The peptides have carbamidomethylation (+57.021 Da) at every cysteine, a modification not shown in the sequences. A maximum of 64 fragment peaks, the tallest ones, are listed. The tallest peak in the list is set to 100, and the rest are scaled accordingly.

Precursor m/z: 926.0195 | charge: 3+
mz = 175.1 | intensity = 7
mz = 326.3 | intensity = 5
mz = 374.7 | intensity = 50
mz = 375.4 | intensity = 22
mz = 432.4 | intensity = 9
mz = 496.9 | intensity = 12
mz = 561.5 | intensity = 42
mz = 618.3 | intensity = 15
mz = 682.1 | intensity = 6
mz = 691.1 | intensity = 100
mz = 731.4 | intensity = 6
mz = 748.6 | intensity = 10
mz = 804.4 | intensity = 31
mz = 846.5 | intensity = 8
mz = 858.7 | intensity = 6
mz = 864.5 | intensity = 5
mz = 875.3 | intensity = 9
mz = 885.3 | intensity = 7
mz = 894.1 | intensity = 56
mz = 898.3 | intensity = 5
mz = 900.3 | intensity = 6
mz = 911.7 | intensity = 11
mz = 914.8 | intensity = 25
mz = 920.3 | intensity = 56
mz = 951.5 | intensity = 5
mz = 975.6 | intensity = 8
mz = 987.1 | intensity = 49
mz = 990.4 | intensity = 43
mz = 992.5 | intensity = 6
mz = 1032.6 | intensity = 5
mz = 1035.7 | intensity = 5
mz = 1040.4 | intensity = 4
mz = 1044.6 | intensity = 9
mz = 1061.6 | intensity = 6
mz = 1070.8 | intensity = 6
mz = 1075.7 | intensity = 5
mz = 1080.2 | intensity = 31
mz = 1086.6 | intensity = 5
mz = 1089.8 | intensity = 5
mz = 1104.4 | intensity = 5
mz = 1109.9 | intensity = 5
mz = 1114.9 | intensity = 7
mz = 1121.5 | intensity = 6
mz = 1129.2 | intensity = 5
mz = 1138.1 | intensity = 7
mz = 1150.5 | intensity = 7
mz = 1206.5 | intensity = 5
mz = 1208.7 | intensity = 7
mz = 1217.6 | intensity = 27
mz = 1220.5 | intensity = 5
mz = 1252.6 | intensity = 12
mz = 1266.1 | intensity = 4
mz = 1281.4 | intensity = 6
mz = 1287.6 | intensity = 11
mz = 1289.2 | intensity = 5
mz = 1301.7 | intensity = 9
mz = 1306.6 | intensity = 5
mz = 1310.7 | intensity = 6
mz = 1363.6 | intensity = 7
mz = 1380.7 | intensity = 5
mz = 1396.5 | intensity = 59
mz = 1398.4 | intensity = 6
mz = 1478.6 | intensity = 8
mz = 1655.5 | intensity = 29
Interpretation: WRCDADADCMDGSDEEDCGTRVR - 99%
Molecular formula: C105H162N36O45S4 | Calculated mass: 2775.0378 Da | Intensity explained: 77% | Protein match: Prolow-density lipoprotein receptor-related protein 1 isoform X1 (LRP1, A0A6J0SDP0) | Species: Pogona vitticeps | Stretches of unproven order: W1-R2, C3-D4, G12-D14, C18-V22
Ion assignments: 175.1 is y1 | 374.7 is y6 2+ | 432.4 is y7 2+ | 992.5 is y8 | 496.9 is y8 2+ | 1121.5 is y9 | 561.5 is y9 2+ | 1380.7 is y12 | 691.1 is y12 2+ | 894.1 is y15 2+ | 951.5 is y16 2+ | 987.1 is y17 2+ | 1044.6 is y18 2+ | 1080.2 is y19 2+ | 1217.6 is y21 2+ | 618.3 is b4 | 804.4 is b6 | 875.3 is b7 | 990.4 is b8 | 1150.5 is b9 | 1281.4 is b10 | 1396.5 is b11 | 1655.5 is b14 | 1301.7 is b22 2+ | 731.4 is y6-NH3 | 846.5 is y7-NH3 | 975.6 is y8-NH3 | 1104.4 is y9-NH3 | 1306.6 is y11-NH3 | 1363.6 is y12-NH3 | 1478.6 is y13-NH3 | 326.3 is b2-NH3 | 748.6 is y13 2+ or y6 | 920.3 is precursor-H2O 3+

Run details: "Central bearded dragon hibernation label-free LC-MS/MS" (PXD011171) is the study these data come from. Biological source: Pogona vitticeps. Proteolysis was carried out with trypsin. Mass spectrometer used: Orbitrap Fusion Lumos. Fragment m/z values are accurate only to about 0.5.